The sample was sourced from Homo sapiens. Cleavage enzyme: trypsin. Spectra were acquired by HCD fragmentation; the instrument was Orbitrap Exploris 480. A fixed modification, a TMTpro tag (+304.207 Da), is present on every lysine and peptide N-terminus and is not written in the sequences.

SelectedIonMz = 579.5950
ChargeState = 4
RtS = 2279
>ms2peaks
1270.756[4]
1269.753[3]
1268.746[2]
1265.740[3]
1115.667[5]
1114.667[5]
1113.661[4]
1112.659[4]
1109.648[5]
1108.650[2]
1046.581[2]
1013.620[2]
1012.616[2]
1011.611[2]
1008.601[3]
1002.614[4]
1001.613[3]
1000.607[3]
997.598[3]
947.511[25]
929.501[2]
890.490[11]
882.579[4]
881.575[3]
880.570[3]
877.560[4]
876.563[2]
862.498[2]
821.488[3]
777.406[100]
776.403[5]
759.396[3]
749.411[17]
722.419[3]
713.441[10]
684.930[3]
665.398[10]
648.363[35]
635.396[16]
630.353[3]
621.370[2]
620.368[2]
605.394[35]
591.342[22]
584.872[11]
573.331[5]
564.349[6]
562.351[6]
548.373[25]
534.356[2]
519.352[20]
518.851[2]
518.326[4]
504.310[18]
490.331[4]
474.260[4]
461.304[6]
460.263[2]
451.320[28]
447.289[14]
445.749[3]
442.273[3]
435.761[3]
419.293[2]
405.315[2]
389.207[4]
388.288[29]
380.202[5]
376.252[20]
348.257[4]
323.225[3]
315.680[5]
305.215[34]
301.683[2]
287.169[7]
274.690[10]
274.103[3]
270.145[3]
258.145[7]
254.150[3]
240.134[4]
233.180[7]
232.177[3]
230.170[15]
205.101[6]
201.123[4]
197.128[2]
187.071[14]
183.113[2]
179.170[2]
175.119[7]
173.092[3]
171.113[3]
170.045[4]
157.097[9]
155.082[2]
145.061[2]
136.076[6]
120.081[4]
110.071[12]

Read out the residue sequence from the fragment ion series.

The neutral mass is 2314.351 Da for the 4+ precursor at m/z 579.5950.

y ions in order from the C-terminus, measured from water plus a proton (19.018):
y1 451.320: +432.302 = K(+304.21)
y2 548.373: +97.053 = P
y3 605.394: +57.021 = G
Last y ion to MH+: 1709.96 = residues not identified by this step

b series, reading in from the N-terminus, initial value a proton (1.007):
b1 376.252: +375.245 = A with the terminal +304.21
b2 447.289: +71.037 = A
b3 504.310: +57.021 = G
b4 591.342: +87.032 = S
b5 648.363: +57.021 = G
b6 777.406: +129.043 = E
b7 890.490: +113.084 = L/I
b8 947.511: +57.021 = G
b9 1046.581: +99.070 = V

From b 1046.581, y 605.394 and the neutral mass: 664.39 = residues not identified by this step

The steps fix AAGSGELGV<gap 664.39>GPK, where a mass stands for residues that they leave open. L = Leu or Ile.

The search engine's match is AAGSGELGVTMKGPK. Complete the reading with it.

664.39 Da is TMK[TMTpro], whose residues add up to 664.390.
Its calculated mass is 2314.350 Da, and the precursor gives 2314.351.

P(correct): 0.99
Interpreted peaks:
  145.061 internal GS
  155.082 internal GP
  157.097 internal GV
  171.113 internal LG
  183.113 internal VT-H2O
  187.071 internal GE
  201.123 internal VT
  240.134 internal GVT-H2O
  258.145 internal GVT
  274.103 internal SGE
  274.690 y2 2+
  305.215 tag ion
  348.257 a1
  376.252 b1
  419.293 a2
  447.289 b2
  451.320 y1
  490.331 internal KG
  504.310 b3
  519.352 y4 2+
  548.373 y2
  564.349 internal MK
  573.331 b4-H2O
  584.872 y5 2+
  591.342 b4
  605.394 y3
  620.368 a5
  621.370 internal MKG
  630.353 b5-H2O
  635.396 y6 2+
  648.363 b5
  665.398 internal TMK
  684.930 y7 2+
  713.441 y8 2+
  722.419 internal TMKG
  749.411 a6
  759.396 b6-H2O
  777.406 b6
  862.498 a7
  890.490 b7
  929.501 b8-H2O
  947.511 b8
  1046.581 b9